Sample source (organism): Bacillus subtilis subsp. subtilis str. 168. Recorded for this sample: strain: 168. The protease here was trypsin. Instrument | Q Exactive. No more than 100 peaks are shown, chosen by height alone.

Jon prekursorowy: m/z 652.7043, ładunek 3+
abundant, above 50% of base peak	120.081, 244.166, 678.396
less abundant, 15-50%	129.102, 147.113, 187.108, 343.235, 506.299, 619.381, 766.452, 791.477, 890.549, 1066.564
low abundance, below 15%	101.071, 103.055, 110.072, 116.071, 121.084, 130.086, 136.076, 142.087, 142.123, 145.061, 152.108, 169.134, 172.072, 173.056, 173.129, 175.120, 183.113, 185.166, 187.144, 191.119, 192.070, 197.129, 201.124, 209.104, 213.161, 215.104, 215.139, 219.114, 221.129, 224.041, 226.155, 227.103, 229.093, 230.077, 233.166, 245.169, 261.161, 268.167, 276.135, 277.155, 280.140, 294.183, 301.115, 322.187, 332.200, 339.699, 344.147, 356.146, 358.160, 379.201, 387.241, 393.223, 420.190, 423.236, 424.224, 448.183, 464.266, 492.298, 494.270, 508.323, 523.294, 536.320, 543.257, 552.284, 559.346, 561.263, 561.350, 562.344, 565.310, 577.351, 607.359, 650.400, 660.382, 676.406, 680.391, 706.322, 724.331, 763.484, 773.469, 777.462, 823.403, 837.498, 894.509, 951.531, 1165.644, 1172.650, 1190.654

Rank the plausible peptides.
LTALHAALVN[+0.9840]GGAFLYVPK - confident, 99%

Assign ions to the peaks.
110.072 immonium H; 120.081 immonium F; 121.084 immonium F 13C; 129.102 y1-H2O+; 130.086 y1-NH3+; 136.076 immonium Y; 145.061 int N[+0.9840]G-CO; 147.113 y1+; 173.056 int N[+0.9840]G; 185.166 int LV-CO; 187.108 int VN[+0.9840]-CO; 187.144 a2+; 191.119 int AF-CO; 197.129 b2-H2O+; 209.104 int HA; 213.161 int LV; 215.104 int VN[+0.9840]; 215.139 b2+; 219.114 int AF; 226.155 y2-H2O+; 230.077 int N[+0.9840]GG; 233.166 int FL-CO; 244.166 y2+; 245.169 y2+ 13C; 261.161 int FL; 268.167 b3-H2O+; 276.135 int GAF; 277.155 int LY; 280.140 int HAA; 301.115 int N[+0.9840]GGA; 322.187 int ALH; 332.200 int AFL; 339.699 b7++; 343.235 y3+; 387.241 b8-H2O++; 393.223 int ALHA; 423.236 int TALH; 424.224 int FLY; 506.299 y4+; 508.323 a5+; 523.294 b11-NH3++; 536.320 b5+; 607.359 b6+; 619.381 y5+; 650.400 a7+; 660.382 b7-H2O+; 678.396 b7+; 763.484 a8+; 766.452 y6+; 773.469 b8-H2O+; 791.477 b8+; 837.498 y7+; 890.549 b9+; 894.509 y8+; 951.531 y9+; 1066.564 y10+; 1172.650 b13-H2O+; 1190.654 b13+

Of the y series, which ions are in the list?
y1, y2, y3, y4, y5, y6, y7, y8, y9 and y10.